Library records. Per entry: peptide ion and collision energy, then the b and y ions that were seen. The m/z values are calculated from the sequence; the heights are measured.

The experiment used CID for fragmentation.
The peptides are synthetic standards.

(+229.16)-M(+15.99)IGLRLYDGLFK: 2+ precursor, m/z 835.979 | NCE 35
377.206,0.530 b1
490.290,0.400 b2
547.311,0.510 b3
632.850,0.140 b9++
660.395,0.580 b4
762.926,0.110 b11++
1011.562,0.660 y8
1124.646,0.180 y9
1181.668,1.000 y10
1294.752,0.660 y11

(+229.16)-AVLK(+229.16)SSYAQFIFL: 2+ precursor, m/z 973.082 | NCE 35
400.276,0.010 b2
522.845,0.010 b6++
604.376,0.040 b7++
639.895,0.060 b8++
703.924,0.430 b9++
777.458,0.950 b10++
834.000,1.000 b11++
870.618,0.030 b4
907.534,0.450 b12++
1044.682,0.010 b6
1207.745,0.020 b7
1278.782,0.040 b8
1406.841,0.020 b9
1553.909,0.010 b10

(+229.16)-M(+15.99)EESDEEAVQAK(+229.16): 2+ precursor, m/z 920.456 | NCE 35
376.276,0.333 y1
447.313,0.333 y2
575.371,0.667 y3
745.477,0.667 y5
837.350,1.000 b5
874.520,0.667 y6
1003.562,1.000 y7
1205.621,0.333 y9
1265.541,0.333 b9

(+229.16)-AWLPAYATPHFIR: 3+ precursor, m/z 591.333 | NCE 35
175.119,0.010 y1
286.669,0.140 y4++
288.203,0.030 y2
301.207,0.030 b1
335.195,0.250 y5++
385.719,0.070 y6++
435.271,0.180 y3
487.287,0.120 b2
502.769,0.120 y8++
538.288,0.010 y9++
572.330,0.240 y4
586.814,0.010 y10++
600.371,0.490 b3
643.356,0.030 y11++
669.383,1.000 y5
697.423,0.020 b4
736.396,0.040 y12++
742.898,0.080 b11++
768.461,0.690 b5
770.431,0.330 y6
799.440,0.050 b12++
841.468,0.260 y7
931.524,0.150 b6
1002.561,0.090 b7
1004.531,0.090 y8
1075.568,0.030 y9
1103.609,0.090 b8

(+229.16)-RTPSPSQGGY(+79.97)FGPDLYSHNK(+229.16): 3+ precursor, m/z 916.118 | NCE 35
314.192,0.020 y3++
357.708,0.030 y4++
376.276,0.200 y1
386.271,0.070 b1
428.248,0.010 b6++
439.240,0.020 y5++
487.319,0.050 b2
490.319,0.170 y2
492.277,0.050 b7++
495.782,0.120 y6++
520.788,0.010 b8++
549.299,0.040 b9++
601.822,0.080 y8++
627.378,0.160 y3
630.333,0.090 y9++
670.814,0.060 b10++
671.404,0.190 b4
703.867,0.110 y10++
714.410,0.290 y4
744.348,0.090 b11++
768.457,0.040 b5
772.858,0.160 b12++
821.385,0.070 b13++
825.382,0.030 y11++
853.893,0.060 y12++
855.489,0.080 b6
877.473,0.610 y5
878.898,1.000 b14++
882.403,0.050 y13++
935.440,0.090 b15++
946.432,0.030 y14++
983.547,0.070 b7
990.557,0.460 y6
1016.972,0.180 b16++
1038.475,0.130 y16++
1040.569,0.030 b8
1060.488,0.040 b17++
1081.991,0.100 y17++
1097.590,0.040 b9
1105.584,0.040 y7
1129.017,0.110 b18++
1130.517,0.090 y18++
1181.041,0.080 y19++
1186.039,0.050 b19++
1202.637,0.080 y8
1259.658,0.160 y9
1340.620,0.100 b10
1406.727,0.020 y10
1487.688,0.050 b11
1544.710,0.040 b12
1756.789,0.030 b14